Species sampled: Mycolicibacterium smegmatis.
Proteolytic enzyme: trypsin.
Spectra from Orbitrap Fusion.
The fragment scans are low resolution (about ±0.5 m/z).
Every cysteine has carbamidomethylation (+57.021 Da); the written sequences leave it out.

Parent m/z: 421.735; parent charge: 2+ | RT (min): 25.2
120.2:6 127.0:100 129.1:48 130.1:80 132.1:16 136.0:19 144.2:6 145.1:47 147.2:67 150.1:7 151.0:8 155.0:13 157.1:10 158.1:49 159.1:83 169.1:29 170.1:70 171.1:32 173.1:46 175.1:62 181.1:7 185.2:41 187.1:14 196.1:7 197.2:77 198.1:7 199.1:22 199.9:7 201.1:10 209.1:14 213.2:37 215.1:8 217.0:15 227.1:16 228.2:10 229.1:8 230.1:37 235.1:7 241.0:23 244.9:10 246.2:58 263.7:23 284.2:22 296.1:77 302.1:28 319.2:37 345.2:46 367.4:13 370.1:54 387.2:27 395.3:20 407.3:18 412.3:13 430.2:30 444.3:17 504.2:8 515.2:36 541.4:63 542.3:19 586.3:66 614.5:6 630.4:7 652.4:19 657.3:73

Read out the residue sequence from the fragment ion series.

The precursor's neutral mass is 841.455 Da, given m/z 421.735 and charge 2+.

Reading from the C-terminal end, the y series starts at water plus a proton (19.018):
y1 147.2: +128.2 = K/Q
y2 246.2: +99.0 = V
y3 345.2: +99.0 = V
y4 444.3: +99.1 = V
y5 541.4: +97.1 = P
Whole peptide (MH+) minus the last y ion: 301.1 = tentatively D + W, order unknown

The b series goes from the N-terminus, and its starting value is a proton (1.007):
b2 173.1: +172.1 = tentatively A + T, or D + G, order unknown
b3 302.1: +129.0 = E

Putting the steps together: [gap 172.1]EPVVV(K/Q). This is not a full sequence.

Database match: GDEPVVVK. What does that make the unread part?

Gap 172.1 -> GD (172.048)
Peptide mass: 841.455 Da (calculated).

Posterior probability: 99%
Peak annotations:
  129.1 y(1)-H2O
  145.1 a(2)
  147.2 y(1)
  155.0 b(2)-H2O
  173.1 b(2)
  246.2 y(2)
  302.1 b(3)
  345.2 y(3)
  444.3 y(4)
  541.4 y(5)
  542.3 y(5) M+1